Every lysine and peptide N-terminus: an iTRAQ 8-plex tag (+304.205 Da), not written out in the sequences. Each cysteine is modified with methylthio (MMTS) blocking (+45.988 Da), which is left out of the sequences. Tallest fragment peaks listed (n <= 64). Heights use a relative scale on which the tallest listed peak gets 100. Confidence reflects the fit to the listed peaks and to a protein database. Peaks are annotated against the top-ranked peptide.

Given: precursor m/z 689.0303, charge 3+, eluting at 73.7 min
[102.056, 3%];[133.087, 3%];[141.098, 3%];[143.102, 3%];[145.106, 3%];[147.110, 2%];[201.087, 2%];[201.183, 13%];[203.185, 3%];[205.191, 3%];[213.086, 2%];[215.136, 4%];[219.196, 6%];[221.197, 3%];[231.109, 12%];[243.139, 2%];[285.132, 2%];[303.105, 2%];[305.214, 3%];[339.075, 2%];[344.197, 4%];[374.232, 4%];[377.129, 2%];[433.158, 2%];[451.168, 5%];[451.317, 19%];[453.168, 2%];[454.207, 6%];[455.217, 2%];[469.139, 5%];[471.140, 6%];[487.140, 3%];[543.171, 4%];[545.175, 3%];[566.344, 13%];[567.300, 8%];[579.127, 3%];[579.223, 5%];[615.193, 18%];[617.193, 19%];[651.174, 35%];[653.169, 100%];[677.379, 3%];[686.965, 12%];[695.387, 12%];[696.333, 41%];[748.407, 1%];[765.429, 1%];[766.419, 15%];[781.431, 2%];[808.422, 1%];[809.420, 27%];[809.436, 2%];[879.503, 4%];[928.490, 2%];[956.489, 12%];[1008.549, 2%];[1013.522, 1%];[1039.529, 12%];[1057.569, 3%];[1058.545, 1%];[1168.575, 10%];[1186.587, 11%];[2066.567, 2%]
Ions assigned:
696.333: b3
809.420: b4
451.317: y1
766.419: y4
566.344: y2
1039.529: b6-H2O
695.387: y3
956.489: b5
1186.587: b7
1168.575: b7-H2O
567.300: b2
454.207: b1
879.503: y5
677.379: y3-H2O
102.056: immonium E
305.214: intact tag
928.490: a5
1008.549: y6
748.407: y4-H2O
Best match: CLELFTELAEDK
Confidence in the match: 0.99
Other contenders: none found
PTMs: only the fixed ones
Error: -2.0 ppm
Explained intensity: 39%
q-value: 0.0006
Source protein: Heat shock protein HSP 90-alpha (HSP90AA1, P07900)
Taxon: Homo sapiens
Measured neutral mass: 2064.069 Da
Residues whose order the peaks leave open: none

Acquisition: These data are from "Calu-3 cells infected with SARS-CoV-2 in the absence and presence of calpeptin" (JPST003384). Species: Homo sapiens. The digest was prepared with trypsin. Spectra were acquired on TripleTOF 5600.